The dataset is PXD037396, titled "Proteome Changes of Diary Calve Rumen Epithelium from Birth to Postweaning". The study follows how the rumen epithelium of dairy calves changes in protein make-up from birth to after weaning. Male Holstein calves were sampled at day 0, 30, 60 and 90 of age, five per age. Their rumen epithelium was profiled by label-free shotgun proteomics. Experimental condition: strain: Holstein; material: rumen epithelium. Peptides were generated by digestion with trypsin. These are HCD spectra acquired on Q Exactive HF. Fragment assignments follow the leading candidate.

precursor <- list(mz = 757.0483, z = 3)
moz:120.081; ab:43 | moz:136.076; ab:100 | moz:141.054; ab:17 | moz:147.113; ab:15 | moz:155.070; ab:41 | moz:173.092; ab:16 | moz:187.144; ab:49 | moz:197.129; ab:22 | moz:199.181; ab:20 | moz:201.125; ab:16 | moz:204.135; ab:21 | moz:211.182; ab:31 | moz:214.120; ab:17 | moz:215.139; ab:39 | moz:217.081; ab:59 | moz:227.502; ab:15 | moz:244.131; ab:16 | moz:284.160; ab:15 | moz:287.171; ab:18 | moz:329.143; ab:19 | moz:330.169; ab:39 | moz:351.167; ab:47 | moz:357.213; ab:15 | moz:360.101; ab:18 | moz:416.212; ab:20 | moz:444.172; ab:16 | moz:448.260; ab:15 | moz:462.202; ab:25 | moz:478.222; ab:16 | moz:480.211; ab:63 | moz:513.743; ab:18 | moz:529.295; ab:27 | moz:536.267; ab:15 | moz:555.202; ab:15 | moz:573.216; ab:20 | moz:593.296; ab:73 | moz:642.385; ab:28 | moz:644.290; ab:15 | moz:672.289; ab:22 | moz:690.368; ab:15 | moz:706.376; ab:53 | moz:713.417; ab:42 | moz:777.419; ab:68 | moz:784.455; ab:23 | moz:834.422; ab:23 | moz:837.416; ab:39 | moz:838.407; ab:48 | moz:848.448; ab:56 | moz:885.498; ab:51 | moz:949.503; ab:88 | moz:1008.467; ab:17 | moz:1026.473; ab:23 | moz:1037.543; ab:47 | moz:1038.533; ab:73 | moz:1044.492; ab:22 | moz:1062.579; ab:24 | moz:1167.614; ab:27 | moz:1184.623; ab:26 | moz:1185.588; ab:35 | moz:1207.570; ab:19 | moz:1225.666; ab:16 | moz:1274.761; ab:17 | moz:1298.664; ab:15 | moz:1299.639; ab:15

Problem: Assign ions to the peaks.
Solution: y1 +K = 147.113; y2 +G = 204.135; y3 +M(ox) = 351.167; y4 +E = 480.211; y5 +L = 593.296; y6 +L = 706.376; y7 +A = 777.419; y8 +A = 848.448; y9 +T = 949.503; y10 +I = 1062.579; y11 +Y = 1225.666; b3 +GGV = 214.120; b4 +D = 329.143; b5 +D = 444.172; b6 +E = 573.216; b7 +V = 672.289; b11 = 1044.492; b12 +Y = 1207.570; y3-CH4SO = 287.171; y4-H2O = 462.202; y5-CH4SO = 529.295; y6-CH4SO = 642.385; y7-CH4SO = 713.417; y8-CH4SO = 784.455; y8-NH3++ = 416.212; y13-H2O++ = 690.368; b6-H2O = 555.202; b11-H2O = 1026.473; a7 = 644.290; internal TA = 173.092; internal LT-CO = 187.144; internal LT-H2O = 197.129; internal SL = 201.125; internal LT = 215.139; internal TAA = 244.131; internal ITAA = 357.213; Imm-Y = 136.076

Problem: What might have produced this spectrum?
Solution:
- GGVDDEVSLTAYITAALLEM(ox)GK | secure

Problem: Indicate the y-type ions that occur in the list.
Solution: y1, y2, y3, y4, y5, y6, y7, y8, y9, y10 and y11.

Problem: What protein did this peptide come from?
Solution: Alpha-2-macroglobulin like 1 (A2ML1, F1MB32), residues 1093 to 1114.

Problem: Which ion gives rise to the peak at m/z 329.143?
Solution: Peak m/z 329.143 -> b4: the first 4 residues (GGVD), charge 1+.

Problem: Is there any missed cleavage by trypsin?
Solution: Missed sites: 0.